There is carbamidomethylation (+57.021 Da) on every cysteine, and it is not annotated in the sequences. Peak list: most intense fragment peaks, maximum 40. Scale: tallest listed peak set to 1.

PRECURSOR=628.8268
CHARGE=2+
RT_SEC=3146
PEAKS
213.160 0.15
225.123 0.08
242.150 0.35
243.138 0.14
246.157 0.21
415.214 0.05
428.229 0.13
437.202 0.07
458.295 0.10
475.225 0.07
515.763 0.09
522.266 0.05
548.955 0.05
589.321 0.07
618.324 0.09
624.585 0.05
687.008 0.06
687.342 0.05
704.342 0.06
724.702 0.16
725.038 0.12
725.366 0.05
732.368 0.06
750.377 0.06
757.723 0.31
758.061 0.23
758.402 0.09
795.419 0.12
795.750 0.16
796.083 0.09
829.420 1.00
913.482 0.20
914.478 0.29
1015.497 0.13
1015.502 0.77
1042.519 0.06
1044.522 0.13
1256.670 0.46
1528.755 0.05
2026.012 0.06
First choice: LQWPNCPTIK - very high, 98%
Modifications: only the fixed ones
Elemental formula: C57H89N15O15S
Precursor error: +0.6 ppm
Matched intensity: 41%
Bond coverage: 5 of 9
Precursor neutral mass: 1255.639 Da
Fragment matches:
b2-NH3: 225.123
b2: 242.150
y7²⁺: 415.214
b3: 428.229
y4: 458.295
y5: 618.324
y6: 732.368
y7: 829.420
y8: 1015.502

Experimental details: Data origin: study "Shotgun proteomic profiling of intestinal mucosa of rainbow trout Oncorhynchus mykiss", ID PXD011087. This one is from Oncorhynchus mykiss. Conditions of this sample: material: posterior intestinal mucosa; treatment: mock exposure (sterile tryptic soya broth); time: 3 days post exposure; extract: FASP tryptic digest. Protease for the digest: trypsin. Spectra from TripleTOF 5600.